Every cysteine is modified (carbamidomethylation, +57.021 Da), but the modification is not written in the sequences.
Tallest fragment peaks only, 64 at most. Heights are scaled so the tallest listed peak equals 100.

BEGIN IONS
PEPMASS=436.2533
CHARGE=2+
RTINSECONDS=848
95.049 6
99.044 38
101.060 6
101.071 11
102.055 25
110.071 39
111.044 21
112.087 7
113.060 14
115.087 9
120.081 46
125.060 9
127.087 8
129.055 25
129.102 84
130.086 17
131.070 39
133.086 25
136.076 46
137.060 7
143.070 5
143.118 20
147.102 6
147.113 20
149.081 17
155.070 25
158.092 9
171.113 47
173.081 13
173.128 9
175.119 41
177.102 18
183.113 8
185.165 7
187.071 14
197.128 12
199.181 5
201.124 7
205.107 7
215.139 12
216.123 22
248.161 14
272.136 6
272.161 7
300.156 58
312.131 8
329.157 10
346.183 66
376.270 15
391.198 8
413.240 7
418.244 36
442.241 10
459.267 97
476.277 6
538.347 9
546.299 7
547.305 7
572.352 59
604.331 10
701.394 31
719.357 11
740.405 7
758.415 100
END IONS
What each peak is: 175.119 = y_1 +R; 346.183 = y_3 +GN; 459.267 = y_4 +I; 572.352 = y_5 +I; 701.394 = y_6 +E; 758.415 = y_7 +G; 171.113 = b_2 +LG; 300.156 = b_3 +E; 413.240 = b_4 +I; 158.092 = y_1-NH3; 272.136 = y_2-NH3; 329.157 = y_3-NH3; 442.241 = y_4-NH3; 740.405 = y_7-H2O; 143.118 = a_2; 272.161 = a_3; 187.071 = internal GE; 102.055 = imm E; 112.087 = imm R-NH3
Candidate: LGEIIGNR, secure
PTMs: none; Calculated mass: 870.4923 Da; Precursor error: -0.3 ppm; Explained intensity: 45%; Measured neutral mass: 870.492 Da; Order not shown by the fragments: G6-N7

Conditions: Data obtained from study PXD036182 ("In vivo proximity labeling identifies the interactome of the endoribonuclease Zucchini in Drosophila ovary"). The sample was sourced from Drosophila melanogaster. Recorded for this sample: material: ovary; genotype: transgenic Zucchini-TurboID; treatment: bait: Zucchini-TurboID; extract: streptavidin-enriched biotinylated peptides. Digestion of the proteins employed trypsin. Acquisition: HCD on Orbitrap Eclipse.